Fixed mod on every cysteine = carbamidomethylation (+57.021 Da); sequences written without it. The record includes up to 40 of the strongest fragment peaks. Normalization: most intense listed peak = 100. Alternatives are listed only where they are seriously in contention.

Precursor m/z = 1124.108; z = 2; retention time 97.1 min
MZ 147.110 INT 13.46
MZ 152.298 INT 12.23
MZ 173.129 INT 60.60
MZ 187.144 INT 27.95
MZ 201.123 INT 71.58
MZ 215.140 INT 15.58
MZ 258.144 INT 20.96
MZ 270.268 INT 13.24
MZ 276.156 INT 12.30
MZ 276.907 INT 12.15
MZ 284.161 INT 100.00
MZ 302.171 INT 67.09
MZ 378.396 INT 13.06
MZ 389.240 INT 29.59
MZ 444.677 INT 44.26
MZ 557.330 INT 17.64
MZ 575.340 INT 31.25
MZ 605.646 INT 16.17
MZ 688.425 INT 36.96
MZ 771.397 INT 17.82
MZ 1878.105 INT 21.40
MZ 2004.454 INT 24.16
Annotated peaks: 147.110 y1, 276.156 y2, 389.240 y3, 575.340 y5, 688.425 y6, 201.123 b2, 302.171 b3, 258.144 y2-H2O, 557.330 y5-H2O, 284.161 b3-H2O, 771.397 b8-H2O, 173.129 a2, 187.144 internal LT-CO, 215.140 internal LT
Rank 1: SLTISGTEAETAVDAIISVLEK
Posterior probability: 90%
Runners-up: nothing close
Formula: C97H167N23O37 | Theoretical neutral mass: 2246.1893 Da | Explained intensity: 77% | Protein: ABC transporter periplasmic binding protein, thiB subfamily (HMPREF9195_01799, A0AA87TEC6) | Location: 318-339 | Measured neutral mass: 2246.201 Da | Residues whose order the peaks leave open: S1-L2, I4-I16, S18-V19

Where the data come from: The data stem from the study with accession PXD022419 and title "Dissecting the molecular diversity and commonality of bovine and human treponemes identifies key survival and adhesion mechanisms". Conditions of this sample: material: cell pellet. Digestion was done with trypsin. Acquisition was done on Q Exactive.